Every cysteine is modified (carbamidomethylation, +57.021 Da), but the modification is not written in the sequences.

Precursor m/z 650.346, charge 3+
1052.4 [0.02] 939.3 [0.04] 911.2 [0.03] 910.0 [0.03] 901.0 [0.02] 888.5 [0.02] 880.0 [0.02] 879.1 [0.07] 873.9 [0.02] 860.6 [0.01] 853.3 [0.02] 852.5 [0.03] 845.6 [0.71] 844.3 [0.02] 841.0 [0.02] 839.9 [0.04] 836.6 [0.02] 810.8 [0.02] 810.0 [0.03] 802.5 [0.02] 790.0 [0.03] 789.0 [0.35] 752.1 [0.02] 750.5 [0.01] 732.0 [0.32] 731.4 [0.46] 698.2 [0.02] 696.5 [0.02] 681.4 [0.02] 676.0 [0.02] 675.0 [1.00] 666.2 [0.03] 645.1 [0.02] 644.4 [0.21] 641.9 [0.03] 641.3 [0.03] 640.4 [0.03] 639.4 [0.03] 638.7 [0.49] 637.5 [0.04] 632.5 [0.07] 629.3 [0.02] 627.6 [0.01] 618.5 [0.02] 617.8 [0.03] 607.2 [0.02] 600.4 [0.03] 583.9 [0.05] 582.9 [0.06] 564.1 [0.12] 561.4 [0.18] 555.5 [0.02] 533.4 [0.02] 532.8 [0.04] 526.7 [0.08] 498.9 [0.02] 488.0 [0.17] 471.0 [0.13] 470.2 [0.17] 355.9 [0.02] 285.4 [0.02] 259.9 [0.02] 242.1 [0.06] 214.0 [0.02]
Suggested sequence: QMLDLGGLGHSASLHTRR, very strong
Modified residues: none
Formula: C81H137N29O25S
Calculated monoisotopic mass: 1948.0061 Da
Matched intensity: 63%
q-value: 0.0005
Protein match: Aldehyde-alcohol dehydrogenase (C8U37_1337, A0A2T5I843)
Residues: 372-389
Neutral mass: 1948.016 Da
Fragment ions: 242.1 b(2)-H2O | 470.2 b(4)-H2O | 488.0 y(14)+++ or b(4) | 526.7 y(15)+++ | 532.8 y(9)++ | 561.4 y(10)++ | 564.1 y(16)+++ | 617.8 y(11)++ | 641.3 b(6)-NH3 | 644.4 parent-H2O+++ | 675.0 y(13)++ | 731.4 y(14)++ | 789.0 y(15)++ | 810.0 b(16)++ | 845.6 y(16)++ | 911.2 y(17)++

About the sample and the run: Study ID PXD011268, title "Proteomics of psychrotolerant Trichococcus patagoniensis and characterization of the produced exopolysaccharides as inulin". Taxon: Trichococcus patagoniensis. Sample details: strain: DSM 18806T; material: cells; treatment: growth at 30 °C; extract: French press lysate, in-gel tryptic digest; fraction: gel slice a. Peptides were produced with trypsin as the protease. Instrument: LTQ Orbitrap (fragmentation by CID). Fragment tolerance: 0.5 m/z.